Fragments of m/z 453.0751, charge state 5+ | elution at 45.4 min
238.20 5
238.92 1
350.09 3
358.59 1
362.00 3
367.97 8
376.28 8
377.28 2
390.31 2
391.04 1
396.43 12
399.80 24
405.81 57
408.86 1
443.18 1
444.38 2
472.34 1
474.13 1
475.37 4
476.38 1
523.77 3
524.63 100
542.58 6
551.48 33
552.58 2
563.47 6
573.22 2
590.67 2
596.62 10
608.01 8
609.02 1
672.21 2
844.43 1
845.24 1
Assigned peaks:
m/z 376.28: y1 +K[TMT6plex]
m/z 475.37: y2 +V
m/z 238.20: y2++
m/z 524.63: y8++
m/z 551.48: b6++
m/z 608.01: b7++ +I
m/z 377.28: y1 isotope
m/z 476.38: y2 isotope
ID: [TMT6plex]-K[TMT6plex]AEVNTIPGFDGVVK[TMT6plex] [fairly confident, 90%]
Theoretical neutral mass: 2260.3400 Da
Mass error: -0.4 ppm
Share of listed intensity explained: 51%
Taxon: Homo sapiens
Observed mass: 2260.339 Da
Order taken from the database: K1-T6, P8-V13

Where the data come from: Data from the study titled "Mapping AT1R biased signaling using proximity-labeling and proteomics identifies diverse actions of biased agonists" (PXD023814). Origin (species): Homo sapiens. Recorded for this sample: material: cells (streptavidin-enriched proximity-labeled proteins); genotype: doxycycline-inducible AT1R-APEX overexpression; extract: biotin-streptavidin enrichment; method: TMT multiplexed labeling, Orbitrap. The digestion used trypsin. Fragmentation method: CID. Expect fragment mass errors of up to 0.5 m/z.